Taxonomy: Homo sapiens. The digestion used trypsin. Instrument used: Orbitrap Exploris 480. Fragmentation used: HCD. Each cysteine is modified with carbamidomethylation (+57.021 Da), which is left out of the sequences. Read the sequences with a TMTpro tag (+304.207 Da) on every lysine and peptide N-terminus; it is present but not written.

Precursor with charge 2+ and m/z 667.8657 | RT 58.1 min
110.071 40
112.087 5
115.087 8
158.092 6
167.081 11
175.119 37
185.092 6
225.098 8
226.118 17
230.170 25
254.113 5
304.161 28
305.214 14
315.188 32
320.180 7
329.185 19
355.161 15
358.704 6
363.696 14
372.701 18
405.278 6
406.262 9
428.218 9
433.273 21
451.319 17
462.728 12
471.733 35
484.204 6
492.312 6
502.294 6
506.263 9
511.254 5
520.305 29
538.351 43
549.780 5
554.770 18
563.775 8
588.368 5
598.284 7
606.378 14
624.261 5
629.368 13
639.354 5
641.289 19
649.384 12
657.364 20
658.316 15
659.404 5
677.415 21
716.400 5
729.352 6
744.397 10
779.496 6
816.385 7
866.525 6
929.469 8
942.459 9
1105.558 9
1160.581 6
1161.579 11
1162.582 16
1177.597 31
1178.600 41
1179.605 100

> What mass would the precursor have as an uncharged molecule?
Using (m/z − 1.00728) × 2, the mass is 1333.717 Da.

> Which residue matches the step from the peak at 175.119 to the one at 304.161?
Subtraction gives 129.042, which matches the residue mass of glutamate (E) (129.043).

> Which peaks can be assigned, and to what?
175.12  y1+
304.16  y2+
658.32  y5+
729.35  y6+
816.39  y7+
929.47  y8+
406.26  b1+
606.38  b3+
677.42  b4+
158.09  y1-NH3+
641.29  y5-NH3+
588.37  b3-H2O+
659.40  b4-H2O+
112.09  Imm-R-NH3
305.21  tag ion

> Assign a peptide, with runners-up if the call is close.
TLSAPQEER
Match confidence: very strong, 99%